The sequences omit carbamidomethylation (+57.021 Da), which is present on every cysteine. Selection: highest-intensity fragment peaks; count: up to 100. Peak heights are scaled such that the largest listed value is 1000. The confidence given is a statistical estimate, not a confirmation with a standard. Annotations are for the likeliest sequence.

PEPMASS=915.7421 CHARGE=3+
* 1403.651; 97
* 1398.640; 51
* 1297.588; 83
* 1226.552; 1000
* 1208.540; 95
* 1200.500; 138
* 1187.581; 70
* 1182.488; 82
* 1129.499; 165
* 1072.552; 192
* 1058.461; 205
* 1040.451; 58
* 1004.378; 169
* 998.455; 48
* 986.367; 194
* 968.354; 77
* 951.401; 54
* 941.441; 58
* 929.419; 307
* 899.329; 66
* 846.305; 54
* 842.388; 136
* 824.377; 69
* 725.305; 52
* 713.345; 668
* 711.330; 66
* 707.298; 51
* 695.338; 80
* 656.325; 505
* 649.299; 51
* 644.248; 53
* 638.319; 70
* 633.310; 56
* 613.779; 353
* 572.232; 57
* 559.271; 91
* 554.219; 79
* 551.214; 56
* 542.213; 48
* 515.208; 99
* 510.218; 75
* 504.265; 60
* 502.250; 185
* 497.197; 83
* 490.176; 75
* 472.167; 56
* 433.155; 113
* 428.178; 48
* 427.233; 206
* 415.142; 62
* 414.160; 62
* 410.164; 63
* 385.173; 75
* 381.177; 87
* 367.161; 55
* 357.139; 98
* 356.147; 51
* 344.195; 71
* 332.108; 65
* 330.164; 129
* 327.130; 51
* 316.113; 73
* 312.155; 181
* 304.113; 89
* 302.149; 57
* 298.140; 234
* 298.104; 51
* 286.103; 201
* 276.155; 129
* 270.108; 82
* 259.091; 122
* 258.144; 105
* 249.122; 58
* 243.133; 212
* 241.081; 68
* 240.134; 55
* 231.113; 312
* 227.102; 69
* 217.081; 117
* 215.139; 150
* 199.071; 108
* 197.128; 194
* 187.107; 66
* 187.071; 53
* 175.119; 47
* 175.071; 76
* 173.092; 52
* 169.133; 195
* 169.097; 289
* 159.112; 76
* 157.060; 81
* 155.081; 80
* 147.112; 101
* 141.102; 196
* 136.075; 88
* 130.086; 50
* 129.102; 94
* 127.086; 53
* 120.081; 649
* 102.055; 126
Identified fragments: y12 = 1226.552; y7 = 713.345; imm F = 120.081; y6 = 656.325; y12²⁺ = 613.779; internal FT-H2O = 231.113; y9 = 929.419; internal AP = 169.097; internal PAE = 298.140; y10 = 1058.461; b3-H2O = 286.103; internal AP-CO = 141.102; internal PV-CO = 169.133; internal PV = 197.128; b11-H2O = 986.367; y4 = 502.250; b11 = 1004.378; y11 = 1129.499; b13 = 1200.500; y8 = 842.388; y2 = 276.155; imm E = 102.055; internal EE = 259.091; internal SE = 217.081; b4 = 433.155; internal SE-H2O = 199.071; y2-H2O = 258.144; y1 = 147.112; internal PGDSAS = 515.208; internal PGDS = 357.139; y12-H2O = 1208.540; y1-H2O = 129.102; y5 = 559.271; b3 = 304.113; internal PGPE = 381.177; y13 = 1297.588; b13-H2O = 1182.488; internal PGD = 270.108; b2-H2O = 157.060; internal GP = 155.081; y7-H2O = 695.338; b2 = 175.071; internal PGPEE = 510.218; b5 = 490.176; internal PAES = 385.173; internal EEG = 316.113; internal PVF = 344.195; y6-H2O = 638.319; y8-H2O = 824.377; internal PE = 227.102; internal EE-H2O = 241.081; b10-H2O = 899.329; b4-H2O = 415.142; y19-H2O²⁺ = 941.441; y10-H2O = 1040.451; internal FT = 249.122; b5-H2O = 472.167; internal APA = 240.134; b9 = 846.305; b7 = 644.248; internal GP-CO = 127.086; internal EG = 187.071; internal TA = 173.092; y13²⁺ = 649.299; y14 = 1398.640; internal GPGD = 327.130; internal EEG-H2O = 298.104; internal PEE = 356.147; y1-NH3 = 130.086; internal PGDSA = 428.178
Best candidate: SSEEGPGDSASPVFTAPAESEGPGPEEK
Estimated confidence: almost certain
Other candidates: none close
Modified residues: none
Calculated monoisotopic mass: 2744.1937 Da
Explained intensity: 80%
Measured neutral mass: 2744.204 Da
Order not shown by the fragments: P6-G7, D8-S9, A10-S11, P12-V13, P25-E26

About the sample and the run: The sample material stems from Homo sapiens. Conditions of this sample: material: breast tumour tissue (FFPE) spiked with super-SILAC mix. Enzymatic digestion was performed using trypsin. These are HCD spectra.